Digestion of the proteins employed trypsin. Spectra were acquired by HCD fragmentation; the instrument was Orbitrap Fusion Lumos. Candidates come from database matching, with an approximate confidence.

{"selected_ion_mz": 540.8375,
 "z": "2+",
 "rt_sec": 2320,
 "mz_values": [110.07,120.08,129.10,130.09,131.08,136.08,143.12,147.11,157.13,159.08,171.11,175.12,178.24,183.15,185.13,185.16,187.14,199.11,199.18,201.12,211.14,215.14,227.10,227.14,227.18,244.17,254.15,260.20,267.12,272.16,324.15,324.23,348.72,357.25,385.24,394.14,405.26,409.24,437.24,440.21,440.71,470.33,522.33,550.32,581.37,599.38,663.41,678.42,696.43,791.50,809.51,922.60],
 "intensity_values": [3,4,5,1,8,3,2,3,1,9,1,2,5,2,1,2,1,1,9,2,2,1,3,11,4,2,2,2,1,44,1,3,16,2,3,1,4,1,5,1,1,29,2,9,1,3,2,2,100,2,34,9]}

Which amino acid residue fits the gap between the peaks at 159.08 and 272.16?
The separation is 113.08, consistent with leucine or isoleucine (L/I) at residue mass 113.08.

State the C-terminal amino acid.
Lysine, symbol K.

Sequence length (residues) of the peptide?
Length: 10 residues.

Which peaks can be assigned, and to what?
ion	m/z
y1 +K	147.11
y2 +L	260.20
y4 +PL	470.33
y5 +E	599.38
y6 +P	696.43
y6(2+)	348.72
y7 +L	809.51
y7(2+)	405.26
y8 +I	922.60
b2 +SA	159.08
b3 +I	272.16
b4 +L	385.24
y1-18	129.10
y1-17	130.09
y5-18	581.37
y6-18	678.42
y7-18	791.50
b3-18	254.15
a2	131.08
a3	244.17
a4	357.25
internal AI-28	157.13
internal LP-28	183.15
internal AI	185.13
internal PE-28	199.11
internal IL-28	199.18
internal LP	211.14
internal PE	227.10
internal IL	227.18
internal PEP	324.15
internal ILP	324.23
internal LPEP	437.24
internal PEPLL	550.32

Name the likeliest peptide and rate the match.
SAILPEPLLK (prob. 99%)

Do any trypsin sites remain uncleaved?
None present.

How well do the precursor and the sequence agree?
The expected m/z is 540.8368, making the error +1.3 ppm.

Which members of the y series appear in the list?
y1, y2, y4, y5, y6, y7 and y8.